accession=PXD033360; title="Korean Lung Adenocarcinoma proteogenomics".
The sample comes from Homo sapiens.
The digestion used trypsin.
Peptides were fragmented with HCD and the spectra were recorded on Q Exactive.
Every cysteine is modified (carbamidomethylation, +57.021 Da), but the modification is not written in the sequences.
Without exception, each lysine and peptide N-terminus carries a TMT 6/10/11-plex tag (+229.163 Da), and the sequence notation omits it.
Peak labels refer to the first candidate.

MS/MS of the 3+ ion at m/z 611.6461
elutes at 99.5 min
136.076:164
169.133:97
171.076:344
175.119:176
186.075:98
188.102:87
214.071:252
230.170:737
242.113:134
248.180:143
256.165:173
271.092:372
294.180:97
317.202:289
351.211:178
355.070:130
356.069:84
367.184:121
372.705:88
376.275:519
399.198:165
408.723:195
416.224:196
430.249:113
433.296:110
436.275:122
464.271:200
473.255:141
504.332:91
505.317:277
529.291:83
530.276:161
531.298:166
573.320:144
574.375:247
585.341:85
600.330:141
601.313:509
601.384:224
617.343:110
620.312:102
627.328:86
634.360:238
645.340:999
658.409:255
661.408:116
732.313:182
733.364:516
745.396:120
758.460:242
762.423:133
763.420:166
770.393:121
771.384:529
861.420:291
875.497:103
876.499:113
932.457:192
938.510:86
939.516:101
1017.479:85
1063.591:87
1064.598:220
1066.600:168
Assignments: y1 (175.12), y5 (732.31), y8 (1017.48), b4++ (351.21), b5++ (408.72), Y immonium (136.08), cleaved tag (230.17)
Likeliest peptide: VRSEDTALYYCAR (good, 90%)
Calculated monoisotopic mass: 1831.9090 Da | Mass error: +4.1 ppm | Explained intensity: 13% | Observed mass: 1831.916 Da | Order not fixed by the main ion series: V1-E4, T6-L8, Y9-A12